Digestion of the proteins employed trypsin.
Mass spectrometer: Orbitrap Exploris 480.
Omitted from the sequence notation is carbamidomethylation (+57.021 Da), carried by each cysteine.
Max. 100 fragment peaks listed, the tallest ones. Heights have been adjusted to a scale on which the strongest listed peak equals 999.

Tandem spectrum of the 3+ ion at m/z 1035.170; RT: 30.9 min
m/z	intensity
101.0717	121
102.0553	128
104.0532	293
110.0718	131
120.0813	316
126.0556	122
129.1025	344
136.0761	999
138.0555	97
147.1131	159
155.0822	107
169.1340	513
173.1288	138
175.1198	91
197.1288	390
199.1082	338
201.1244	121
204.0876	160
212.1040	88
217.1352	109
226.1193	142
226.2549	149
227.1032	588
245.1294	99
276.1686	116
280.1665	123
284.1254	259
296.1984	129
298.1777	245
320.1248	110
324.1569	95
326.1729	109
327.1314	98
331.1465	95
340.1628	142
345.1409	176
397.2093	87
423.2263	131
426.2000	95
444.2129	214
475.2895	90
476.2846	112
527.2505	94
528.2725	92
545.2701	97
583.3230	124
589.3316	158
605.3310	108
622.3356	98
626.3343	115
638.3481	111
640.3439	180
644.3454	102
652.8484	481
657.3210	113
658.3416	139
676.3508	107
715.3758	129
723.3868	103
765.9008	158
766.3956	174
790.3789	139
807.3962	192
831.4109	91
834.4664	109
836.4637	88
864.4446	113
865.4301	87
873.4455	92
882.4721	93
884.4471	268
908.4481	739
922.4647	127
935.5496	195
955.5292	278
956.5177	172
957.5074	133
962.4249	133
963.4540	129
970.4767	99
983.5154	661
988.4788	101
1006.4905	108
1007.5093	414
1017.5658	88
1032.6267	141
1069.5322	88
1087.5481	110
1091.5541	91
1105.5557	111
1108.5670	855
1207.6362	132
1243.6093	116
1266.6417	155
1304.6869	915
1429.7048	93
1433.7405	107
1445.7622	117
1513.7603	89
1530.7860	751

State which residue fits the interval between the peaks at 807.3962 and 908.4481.
Gap: 101.0519 | Match: threonine (T) | Residue mass: 101.0477

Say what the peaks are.
m/z 102.0553: imm(E)
m/z 104.0532: imm(M)
m/z 129.1025: y1-H2O
m/z 136.0761: imm(Y)
m/z 147.1131: y1
m/z 169.1340: internal PV-CO
m/z 173.1288: internal TV-CO
m/z 197.1288: internal PV
m/z 199.1082: internal PE-CO
m/z 201.1244: internal TV
m/z 227.1032: internal PE
m/z 280.1665: internal PVT-H2O
m/z 298.1777: internal PVT
m/z 320.1248: internal TW[Dioxidation]
m/z 324.1569: internal PEP
m/z 326.1729: internal EPV
m/z 331.1465: internal LGC
m/z 345.1409: b4-H2O
m/z 423.2263: internal PEPV
m/z 444.2129: b5-H2O
m/z 475.2895: y5
m/z 589.3316: y6
m/z 652.8484: y12++
m/z 658.3416: b7-H2O
m/z 676.3508: b7
m/z 765.9008: y14++
m/z 766.3956: y14++ M+1
m/z 790.3789: y7-NH3
m/z 807.3962: y7
m/z 831.4109: y15++
m/z 908.4481: y8
m/z 988.4788: b10-H2O
m/z 1006.4905: b10
m/z 1007.5093: y9
m/z 1087.5481: b11-H2O
m/z 1105.5557: b11
m/z 1108.5670: y10
m/z 1207.6362: y11
m/z 1304.6869: y12
m/z 1433.7405: y13
m/z 1513.7603: y14-NH3
m/z 1530.7860: y14

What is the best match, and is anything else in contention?
  SSSTVTLGCLVSSYMPEPVTVTW[Dioxidation]NSGALK (0.90)